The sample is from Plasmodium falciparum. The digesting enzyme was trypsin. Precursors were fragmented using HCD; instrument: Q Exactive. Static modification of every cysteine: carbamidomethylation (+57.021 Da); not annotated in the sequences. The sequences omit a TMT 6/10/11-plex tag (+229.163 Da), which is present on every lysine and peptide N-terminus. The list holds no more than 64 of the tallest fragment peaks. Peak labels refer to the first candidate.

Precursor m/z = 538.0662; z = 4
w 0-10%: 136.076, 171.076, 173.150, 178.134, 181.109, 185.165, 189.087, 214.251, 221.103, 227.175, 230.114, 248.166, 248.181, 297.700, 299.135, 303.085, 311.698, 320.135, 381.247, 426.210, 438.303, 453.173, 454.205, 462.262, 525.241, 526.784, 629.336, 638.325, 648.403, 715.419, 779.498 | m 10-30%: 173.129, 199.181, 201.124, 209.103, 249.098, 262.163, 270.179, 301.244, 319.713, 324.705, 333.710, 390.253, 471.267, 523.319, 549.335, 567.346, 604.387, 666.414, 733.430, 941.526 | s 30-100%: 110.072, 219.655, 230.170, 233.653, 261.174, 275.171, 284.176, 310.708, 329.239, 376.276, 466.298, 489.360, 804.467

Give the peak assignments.
y1 +K	376.276
y2 +I	489.360
y3 +D	604.387
y4 +E	733.430
y5 +A	804.467
y6 +H	941.526
y6(2+)	471.267
y9(2+) +STQ	629.336
b1 +V	329.239
b2 +H	466.298
b2(2+)	233.653
b3 +T	567.346
b3(2+)	284.176
b4 +V	666.414
b4(2+)	333.710
b5 +L	779.498
b5(2+)	390.253
y4-H2O	715.419
y6-H2O(2+)	462.262
y7-NH3(2+)	526.784
b3-H2O	549.335
b3-H2O(2+)	275.171
b4-H2O	648.403
b4-H2O(2+)	324.705
b5-H2O(2+)	381.247
a1	301.244
a2	438.303
internal-ST-H2O	171.076
internal-TV-CO	173.129
internal-HA-CO	181.109
internal-ST	189.087
internal-LI-CO	199.181
internal-TV	201.124
internal-HA	209.103
internal-LI	227.175
internal-TQ	230.114
internal-HAED	453.173
internal-STQH	454.205
H immonium	110.072
intact tag	230.170

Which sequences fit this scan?
* VHTVLISTQHAEDIK, 99%